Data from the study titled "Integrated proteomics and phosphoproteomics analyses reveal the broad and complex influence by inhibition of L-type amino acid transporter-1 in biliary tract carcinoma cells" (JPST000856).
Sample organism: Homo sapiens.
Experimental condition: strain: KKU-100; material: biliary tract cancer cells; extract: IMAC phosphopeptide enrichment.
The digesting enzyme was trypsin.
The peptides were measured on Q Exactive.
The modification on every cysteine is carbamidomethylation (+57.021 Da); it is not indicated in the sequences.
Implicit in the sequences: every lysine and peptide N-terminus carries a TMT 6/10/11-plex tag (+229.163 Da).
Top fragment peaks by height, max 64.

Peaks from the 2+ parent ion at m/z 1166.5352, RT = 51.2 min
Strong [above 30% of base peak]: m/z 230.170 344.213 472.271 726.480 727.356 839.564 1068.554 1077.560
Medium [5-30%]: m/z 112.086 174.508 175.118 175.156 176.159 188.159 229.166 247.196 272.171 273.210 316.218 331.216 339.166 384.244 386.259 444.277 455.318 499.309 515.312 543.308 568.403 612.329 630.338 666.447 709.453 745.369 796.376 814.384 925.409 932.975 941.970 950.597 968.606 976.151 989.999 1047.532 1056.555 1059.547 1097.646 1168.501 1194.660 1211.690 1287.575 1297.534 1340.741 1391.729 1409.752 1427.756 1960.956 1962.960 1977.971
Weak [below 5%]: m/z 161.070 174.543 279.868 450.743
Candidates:
#1 NQAS(ph)DS(ph)ENEELPKPR | 99%
Modifications: phosphorylation on S4 and phosphorylation on S6; Elemental formula: C85[13C]8H154N24[15N]2O39P2; Precursor mass error: +0.3 ppm; Observed mass: 2331.056 Da; Order taken from the database: S4-S6, P12-K13
What each peak is: 112.086 = immonium R-NH3 | 175.118 = y1 | 230.170 = tag ion | 272.171 = y2 | 316.218 = a1 | 344.213 = b1 | 444.277 = a2 | 455.318 = int(PK) | 472.271 = b2 | 515.312 = a3 | 543.308 = b3 | 568.403 = int(LPK) | 612.329 = b4-H3PO4 | 709.453 = y4-NH3 | 726.480 = y4 | 727.356 = b5-H3PO4 | 745.369 = y10-H2O²⁺ | 839.564 = y5 | 950.597 = y6-H2O | 968.606 = y6 | 1097.646 = y7 | 1194.660 = y8-NH3 | 1211.690 = y8 | 1340.741 = y9 | 1409.752 = y10-H3PO4